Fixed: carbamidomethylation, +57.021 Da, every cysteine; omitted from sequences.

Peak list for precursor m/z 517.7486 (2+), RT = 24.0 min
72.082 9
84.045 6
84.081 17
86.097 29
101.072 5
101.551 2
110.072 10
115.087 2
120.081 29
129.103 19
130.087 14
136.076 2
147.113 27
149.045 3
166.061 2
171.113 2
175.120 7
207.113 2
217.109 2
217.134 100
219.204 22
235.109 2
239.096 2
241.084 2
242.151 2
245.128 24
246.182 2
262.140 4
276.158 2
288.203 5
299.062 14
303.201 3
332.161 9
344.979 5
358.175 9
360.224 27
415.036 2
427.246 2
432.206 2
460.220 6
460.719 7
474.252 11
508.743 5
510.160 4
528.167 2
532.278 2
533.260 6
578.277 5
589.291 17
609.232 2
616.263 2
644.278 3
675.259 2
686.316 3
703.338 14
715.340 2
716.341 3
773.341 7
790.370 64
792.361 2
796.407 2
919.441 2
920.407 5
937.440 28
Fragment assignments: 72.08 V immonium, 84.08 K-NH3 immonium, 120.08 F immonium, 129.10 y1-H2O, 130.09 y1-NH3, 147.11 y1, 207.11 int(FS-CO), 217.13 a2, 235.11 int(FS), 245.13 b2, 246.18 y2, 303.20 y3, 332.16 b3, 360.22 y4, 460.22 y10-H2O++, 460.72 y10-H2O++ isotope, 508.74 prec-H2O++, 532.28 y6, 589.29 y7, 686.32 y8-NH3, 703.34 y8, 773.34 y9-NH3, 790.37 y9, 920.41 y10-NH3, 937.44 y10
Possible identities:
#1 PFSNGGDGGVK | near certain
Error: -0.2 ppm
Cleavages seen: 9 of 10
Residues the ladder does not order: G6-D7

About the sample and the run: Taxon: Drosophila melanogaster. Sample details: material: flight muscle. Enzymatic digestion was performed using trypsin. Instrument: Q Exactive HF; fragmentation: HCD.